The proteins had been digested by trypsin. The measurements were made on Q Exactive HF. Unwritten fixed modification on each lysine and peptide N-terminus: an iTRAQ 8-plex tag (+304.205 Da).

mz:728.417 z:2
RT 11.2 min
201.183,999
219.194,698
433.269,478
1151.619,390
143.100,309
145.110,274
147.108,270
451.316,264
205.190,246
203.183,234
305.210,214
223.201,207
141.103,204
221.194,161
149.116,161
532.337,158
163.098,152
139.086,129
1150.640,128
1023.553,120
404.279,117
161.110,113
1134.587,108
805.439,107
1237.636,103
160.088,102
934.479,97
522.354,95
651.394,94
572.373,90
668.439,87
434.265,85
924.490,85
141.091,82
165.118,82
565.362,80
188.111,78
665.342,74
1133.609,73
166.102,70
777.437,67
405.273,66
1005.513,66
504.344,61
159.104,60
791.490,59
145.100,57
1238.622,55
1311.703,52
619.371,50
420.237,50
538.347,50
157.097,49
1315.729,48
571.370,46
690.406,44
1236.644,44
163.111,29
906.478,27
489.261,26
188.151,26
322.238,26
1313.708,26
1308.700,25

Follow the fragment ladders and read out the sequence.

Precursor m/z = 728.417, charge = 2+, neutral mass = 1454.819 Da.

With water plus a proton (19.018) as the starting point, the y ladder from the C-terminus reads:
y1 451.316: +432.298 = K(+304.21)
y2 522.354: +71.038 = A
y3 651.394: +129.040 = E
y? 924.490: +273.096 = a gap, perhaps S + W
y? 1023.553: +99.063 = V
From the last y ion up to MH+: 432.27 = Q with the terminal +304.21

b ladder (N-terminus first), start = proton (1.007):
b1 433.269: +432.262 = Q with the terminal +304.21
b2 532.337: +99.068 = V
b3 619.371: +87.034 = S
b4 690.406: +71.035 = A
b5 805.439: +115.033 = D
b6 934.479: +129.040 = E
b7 1005.513: +71.034 = A
Step from the final b ion to the whole peptide (MH+ - H2O): 432.30 = K(+304.21)

The peptide comes out as QVSADEAK, calculated mass 1454.819 Da.

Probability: 99%
Assigned peaks: {"305.210": "intact tag", "405.273": "a1", "433.269": "b1", "451.316": "y1", "504.344": "a2", "522.354": "y2", "532.337": "b2", "619.371": "b3", "651.394": "y3", "690.406": "b4", "777.437": "a5", "805.439": "b5", "906.478": "y6-18", "924.490": "y6", "934.479": "b6", "1005.513": "b7", "1023.553": "y7"}